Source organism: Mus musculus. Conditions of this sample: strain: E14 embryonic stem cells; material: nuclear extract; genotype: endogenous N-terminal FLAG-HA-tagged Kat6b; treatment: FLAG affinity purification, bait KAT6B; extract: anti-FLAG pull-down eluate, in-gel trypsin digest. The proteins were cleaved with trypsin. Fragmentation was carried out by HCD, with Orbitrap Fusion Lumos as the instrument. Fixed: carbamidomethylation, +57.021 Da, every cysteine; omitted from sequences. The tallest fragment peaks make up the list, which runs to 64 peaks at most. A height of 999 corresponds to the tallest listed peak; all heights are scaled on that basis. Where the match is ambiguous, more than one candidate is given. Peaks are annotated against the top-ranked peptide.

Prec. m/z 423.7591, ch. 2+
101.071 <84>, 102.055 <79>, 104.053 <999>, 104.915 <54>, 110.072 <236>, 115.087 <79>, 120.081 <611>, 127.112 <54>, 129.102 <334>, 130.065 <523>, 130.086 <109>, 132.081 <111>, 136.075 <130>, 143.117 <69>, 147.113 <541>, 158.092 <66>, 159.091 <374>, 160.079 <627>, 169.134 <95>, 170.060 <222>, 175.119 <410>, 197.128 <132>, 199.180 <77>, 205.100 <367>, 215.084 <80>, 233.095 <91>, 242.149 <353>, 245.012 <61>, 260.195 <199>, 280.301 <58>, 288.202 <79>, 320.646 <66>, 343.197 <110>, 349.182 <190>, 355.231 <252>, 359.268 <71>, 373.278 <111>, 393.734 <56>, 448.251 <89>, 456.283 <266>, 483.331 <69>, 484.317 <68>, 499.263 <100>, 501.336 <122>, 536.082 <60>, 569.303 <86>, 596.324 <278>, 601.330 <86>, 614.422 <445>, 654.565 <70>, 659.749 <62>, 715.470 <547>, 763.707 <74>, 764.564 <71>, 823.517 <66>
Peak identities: immonium Q (101.07) | immonium M (104.05) | y1-H2O (129.10) | y1-NH3 (130.09) | y1 (147.11) | a2 (205.10) | b2-H2O (215.08) | b2 (233.10) | y2 (260.20) | internal-TLQ (343.20) | internal-LQL (355.23) | y3 (373.28) | internal-TLQL (456.28) | y4-H2O (483.33) | y4-NH3 (484.32) | y4 (501.34) | y5 (614.42) | y6 (715.47)
Call: MTLQLIK
How sure: 0.99
Mass error: -1.0 ppm | Explained intensity: 45% | Cleavages seen: 6 of 6 | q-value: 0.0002